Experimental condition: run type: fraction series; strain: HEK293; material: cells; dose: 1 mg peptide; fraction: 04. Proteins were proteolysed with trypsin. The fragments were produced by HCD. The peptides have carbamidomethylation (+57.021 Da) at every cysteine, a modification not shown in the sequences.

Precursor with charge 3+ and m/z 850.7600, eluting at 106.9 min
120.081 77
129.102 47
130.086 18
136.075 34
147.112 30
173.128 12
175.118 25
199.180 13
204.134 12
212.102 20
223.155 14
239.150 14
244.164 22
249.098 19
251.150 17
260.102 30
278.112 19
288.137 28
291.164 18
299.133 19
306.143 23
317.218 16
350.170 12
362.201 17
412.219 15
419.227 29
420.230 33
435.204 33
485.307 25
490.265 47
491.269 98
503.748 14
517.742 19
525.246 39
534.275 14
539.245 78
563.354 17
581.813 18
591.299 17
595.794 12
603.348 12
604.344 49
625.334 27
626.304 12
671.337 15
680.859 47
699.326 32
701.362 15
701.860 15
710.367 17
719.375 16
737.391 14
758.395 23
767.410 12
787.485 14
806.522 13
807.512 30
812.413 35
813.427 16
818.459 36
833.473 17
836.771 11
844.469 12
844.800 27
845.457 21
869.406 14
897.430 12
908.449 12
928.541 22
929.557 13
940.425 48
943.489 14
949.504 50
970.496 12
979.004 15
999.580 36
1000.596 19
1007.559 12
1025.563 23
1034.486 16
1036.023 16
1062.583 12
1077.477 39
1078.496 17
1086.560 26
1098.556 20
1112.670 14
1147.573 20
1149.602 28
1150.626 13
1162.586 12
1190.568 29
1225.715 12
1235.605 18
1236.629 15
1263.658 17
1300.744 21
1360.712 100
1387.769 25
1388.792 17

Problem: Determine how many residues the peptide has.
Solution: Number of residues: 23.

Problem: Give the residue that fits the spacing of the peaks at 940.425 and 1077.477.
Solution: The residue mass of histidine (H) is 137.059, which matches the gap of 137.052.

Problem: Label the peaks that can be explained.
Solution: immonium F = 120.08; y1-18 = 129.10; y1-17 = 130.09; y1 = 147.11; y2 = 204.13; b2-18 = 260.10; b2 = 278.11; y3 = 291.16; internal PNS = 299.13; y4 = 362.20; internal IPNS = 412.22; b9(2+) = 539.25; b10(2+) = 595.79; y13(2+) = 680.86; internal PHQQAH = 699.33; y14(2+) = 737.39; y21(3+) = 758.40; y8 = 818.46; b8 = 940.43; y9 = 949.50; y10 = 1062.58; b9 = 1077.48; y20(2+) = 1086.56; y11 = 1149.60; b10 = 1190.57; y12 = 1263.66; y13 = 1360.71

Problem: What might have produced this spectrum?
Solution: (carb)-SFTPHQQAHIPNSIMTILEASGK 0.99